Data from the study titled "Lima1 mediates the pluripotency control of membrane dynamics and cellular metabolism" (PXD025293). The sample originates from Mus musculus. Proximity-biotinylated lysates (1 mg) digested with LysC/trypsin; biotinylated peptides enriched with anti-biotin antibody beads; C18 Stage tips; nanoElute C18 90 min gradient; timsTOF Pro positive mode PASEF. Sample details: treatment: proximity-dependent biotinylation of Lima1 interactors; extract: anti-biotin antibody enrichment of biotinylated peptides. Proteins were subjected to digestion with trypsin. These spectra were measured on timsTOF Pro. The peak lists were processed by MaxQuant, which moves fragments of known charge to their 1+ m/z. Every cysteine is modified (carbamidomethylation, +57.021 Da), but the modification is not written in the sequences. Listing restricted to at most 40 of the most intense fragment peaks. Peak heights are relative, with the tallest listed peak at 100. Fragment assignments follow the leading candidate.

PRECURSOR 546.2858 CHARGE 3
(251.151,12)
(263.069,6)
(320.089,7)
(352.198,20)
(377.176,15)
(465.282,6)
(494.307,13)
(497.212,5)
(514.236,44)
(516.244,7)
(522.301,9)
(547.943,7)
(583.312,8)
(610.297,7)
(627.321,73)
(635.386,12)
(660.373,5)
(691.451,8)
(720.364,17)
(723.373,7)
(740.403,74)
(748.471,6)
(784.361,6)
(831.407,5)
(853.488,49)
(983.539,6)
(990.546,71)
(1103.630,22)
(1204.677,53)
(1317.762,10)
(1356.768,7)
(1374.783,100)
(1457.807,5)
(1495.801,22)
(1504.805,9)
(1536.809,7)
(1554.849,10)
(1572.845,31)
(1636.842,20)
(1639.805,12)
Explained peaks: y3 at 377.176 | y4 at 514.236 | y5 at 627.321 | y6 at 740.403 | y7 at 853.488 | y8 at 990.546 | y9 at 1103.630 | y10 at 1204.677 | y11 at 1317.762 | y12 at 1374.783 | b2 at 263.069 | b3 at 320.089 | b7 at 784.361 | y4-NH3 at 497.212 | y5-NH3 at 610.297 | y6-NH3 at 723.373 | y12-H2O at 1356.768 | b6-CH4SO at 583.312 | b7-CH4SO at 720.364 | prec at 1636.842 | LH internal at 251.151 | TLH internal at 352.198 | ITLH internal at 465.282
What it could be:
- DM[Oxidation]GITLHLLLHSDR (prob. 0.99)
Formula: C70H117N21O22S
Calculated mass: 1635.8403 Da
Matched intensity: 78%
Bond coverage: 10 of 13
Protein: Sec1 family domain-containing protein 1 (Scfd1, Q8BRF7)
Position in protein: 64-77
Species: Mus musculus